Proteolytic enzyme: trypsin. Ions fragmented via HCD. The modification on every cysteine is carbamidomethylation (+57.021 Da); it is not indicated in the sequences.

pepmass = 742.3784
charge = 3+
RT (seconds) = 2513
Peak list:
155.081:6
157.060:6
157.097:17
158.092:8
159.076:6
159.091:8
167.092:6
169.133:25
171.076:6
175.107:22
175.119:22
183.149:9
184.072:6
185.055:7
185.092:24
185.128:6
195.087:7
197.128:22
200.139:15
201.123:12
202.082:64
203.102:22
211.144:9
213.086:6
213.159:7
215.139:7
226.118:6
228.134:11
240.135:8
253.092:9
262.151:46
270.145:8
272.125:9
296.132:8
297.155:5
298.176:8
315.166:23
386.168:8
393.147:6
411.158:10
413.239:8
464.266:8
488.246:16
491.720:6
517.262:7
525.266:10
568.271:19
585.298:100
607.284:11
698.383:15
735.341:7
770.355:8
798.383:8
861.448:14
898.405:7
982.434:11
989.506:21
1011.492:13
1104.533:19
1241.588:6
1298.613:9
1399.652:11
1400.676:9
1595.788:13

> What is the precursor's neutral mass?
From (m/z − 1.00728) × 3 we get 2224.113 Da.

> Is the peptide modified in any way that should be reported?
No reportable modification.

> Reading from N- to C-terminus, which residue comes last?
Arginine, R.

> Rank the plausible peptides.
TTSNLLPVTGHDQYLPPESR
Reliability: 0.99

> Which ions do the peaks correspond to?
175.119: y1 +R
262.151: y2 +S
488.246: y4 +PE
585.298: y5 +P
698.383: y6 +L
861.448: y7 +Y
989.506: y8 +Q
1104.533: y9 +D
1241.588: y10 +H
1298.613: y11 +G
1399.652: y12 +T
1595.788: y14 +PV
203.102: b2 +TT
517.262: b5 +SNL
158.092: y1-NH3
568.271: y5-NH3
185.092: b2-H2O
272.125: b3-H2O
386.168: b4-H2O
175.107: a2
159.076: internal-TG
167.092: internal-GH-CO
169.133: internal-PV-CO
183.149: internal-LP-CO
184.072: internal-SN-H2O
195.087: internal-GH
197.128: internal-PV
200.139: internal-NL-CO
201.123: internal-VT
202.082: internal-SN
211.144: internal-LP
228.134: internal-NL
253.092: internal-HD
297.155: internal-SNL-H2O
298.176: internal-PVT
315.166: internal-SNL
607.284: internal-PVTGHD

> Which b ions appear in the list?
b2 and b5.

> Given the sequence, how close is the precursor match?
m/z calculated: 742.3781. Resulting error: +0.4 ppm.